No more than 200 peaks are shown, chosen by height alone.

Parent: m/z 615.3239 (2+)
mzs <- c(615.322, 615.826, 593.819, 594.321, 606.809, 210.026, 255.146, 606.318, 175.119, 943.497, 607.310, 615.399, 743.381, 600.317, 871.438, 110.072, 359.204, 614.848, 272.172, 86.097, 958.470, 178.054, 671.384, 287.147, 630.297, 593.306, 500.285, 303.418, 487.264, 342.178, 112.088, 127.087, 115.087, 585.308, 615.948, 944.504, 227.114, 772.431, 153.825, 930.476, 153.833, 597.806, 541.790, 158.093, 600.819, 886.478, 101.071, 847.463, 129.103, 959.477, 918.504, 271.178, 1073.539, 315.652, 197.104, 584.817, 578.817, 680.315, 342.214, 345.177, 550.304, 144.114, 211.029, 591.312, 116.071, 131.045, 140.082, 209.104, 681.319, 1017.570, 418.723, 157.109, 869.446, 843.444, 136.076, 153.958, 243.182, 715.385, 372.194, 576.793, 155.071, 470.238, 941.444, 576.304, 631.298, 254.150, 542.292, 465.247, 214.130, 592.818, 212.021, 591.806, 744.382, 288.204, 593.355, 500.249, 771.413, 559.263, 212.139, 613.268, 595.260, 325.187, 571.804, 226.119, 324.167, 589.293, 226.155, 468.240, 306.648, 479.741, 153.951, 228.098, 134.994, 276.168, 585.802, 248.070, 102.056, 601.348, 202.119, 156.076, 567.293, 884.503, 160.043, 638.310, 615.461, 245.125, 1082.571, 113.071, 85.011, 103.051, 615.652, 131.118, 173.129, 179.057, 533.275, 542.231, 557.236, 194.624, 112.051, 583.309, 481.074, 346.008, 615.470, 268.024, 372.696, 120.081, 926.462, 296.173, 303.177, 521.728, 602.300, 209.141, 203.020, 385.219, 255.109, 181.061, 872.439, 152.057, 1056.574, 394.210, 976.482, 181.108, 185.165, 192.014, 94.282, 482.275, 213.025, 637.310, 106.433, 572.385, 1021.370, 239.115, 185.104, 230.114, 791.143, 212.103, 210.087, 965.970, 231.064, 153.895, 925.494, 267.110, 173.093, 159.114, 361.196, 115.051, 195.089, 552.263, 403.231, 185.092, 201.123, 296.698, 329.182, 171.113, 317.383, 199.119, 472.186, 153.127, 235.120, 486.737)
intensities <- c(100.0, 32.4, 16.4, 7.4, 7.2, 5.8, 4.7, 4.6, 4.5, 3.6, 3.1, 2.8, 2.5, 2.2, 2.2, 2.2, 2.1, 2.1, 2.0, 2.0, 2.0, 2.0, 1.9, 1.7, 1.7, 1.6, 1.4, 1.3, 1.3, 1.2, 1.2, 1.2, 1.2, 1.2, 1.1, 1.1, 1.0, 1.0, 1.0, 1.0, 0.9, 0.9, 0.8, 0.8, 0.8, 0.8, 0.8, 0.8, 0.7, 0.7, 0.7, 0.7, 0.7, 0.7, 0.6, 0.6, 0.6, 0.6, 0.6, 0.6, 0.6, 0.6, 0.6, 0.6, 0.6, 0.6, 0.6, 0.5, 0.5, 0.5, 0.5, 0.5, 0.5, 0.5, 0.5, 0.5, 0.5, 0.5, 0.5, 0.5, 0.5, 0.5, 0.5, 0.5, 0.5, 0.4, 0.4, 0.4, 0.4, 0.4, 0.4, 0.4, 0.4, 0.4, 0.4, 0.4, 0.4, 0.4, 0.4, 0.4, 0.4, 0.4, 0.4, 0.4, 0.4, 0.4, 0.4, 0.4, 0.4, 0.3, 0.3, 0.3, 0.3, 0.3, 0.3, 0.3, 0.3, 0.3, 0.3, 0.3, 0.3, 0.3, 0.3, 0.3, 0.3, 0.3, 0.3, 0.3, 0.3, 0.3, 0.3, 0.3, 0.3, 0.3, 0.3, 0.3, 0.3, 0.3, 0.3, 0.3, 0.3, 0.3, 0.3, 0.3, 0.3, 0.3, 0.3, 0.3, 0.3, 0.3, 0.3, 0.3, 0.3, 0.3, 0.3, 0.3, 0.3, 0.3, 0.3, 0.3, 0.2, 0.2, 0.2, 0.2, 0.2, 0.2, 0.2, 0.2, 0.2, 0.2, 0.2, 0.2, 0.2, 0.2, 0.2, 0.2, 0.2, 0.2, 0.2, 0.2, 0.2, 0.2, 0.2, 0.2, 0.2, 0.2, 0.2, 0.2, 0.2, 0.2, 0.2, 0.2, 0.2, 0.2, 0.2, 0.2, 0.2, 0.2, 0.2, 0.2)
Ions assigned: 175.119 -> y1; 272.172 -> y2; 359.204 -> y3; 487.264 -> y4; 671.384 -> y6; 772.431 -> y7; 886.478 -> y8; 943.497 -> y9; 550.304 -> y10^2; 131.045 -> b1; 287.147 -> b2; 559.263 -> b5; 630.297 -> b6; 315.652 -> b6^2; 743.381 -> b7; 372.194 -> b7^2; 871.438 -> b8; 958.470 -> b9; 479.741 -> b9^2; 157.109 -> y1-18; 158.093 -> y1-17; 255.146 -> y2-17; 342.178 -> y3-17; 470.238 -> y4-17; 869.446 -> y8-17; 925.494 -> y9-18; 1082.571 -> y10-17; 541.790 -> y10-17^2; 542.231 -> b5-17; 613.268 -> b6-17; 306.648 -> b6-18^2; 941.444 -> b9-17; 103.051 -> a1; 602.300 -> a6; 715.385 -> a7; 843.444 -> a8; 930.476 -> a9; 606.318 -> parent-18^2; 606.809 -> parent-17^2; 615.322 -> parent^2; 173.093 -> int(TA); 185.092 -> int(SP); 214.130 -> int(RG); 329.182 -> int(LQS); 86.097 -> imm L/I; 101.071 -> imm Q; 112.088 -> imm R-17; 372.696 -> b7^2+i; 542.292 -> y10-17^2+i; 607.310 -> parent-17^2+i; 631.298 -> b6+i; 744.382 -> b7+i; 872.439 -> b8+i; 944.504 -> y9+i; 959.477 -> b9+i
Match: [Carbamyl]-SRGNTALQSPR - likely
Neutral mass: 1228.633 Da

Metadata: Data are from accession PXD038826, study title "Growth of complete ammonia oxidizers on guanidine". The sample analysed here came from Candidatus Nitrospira inopinata. The protease here was trypsin. Mass spectrometer Q Exactive HF, fragmentation HCD.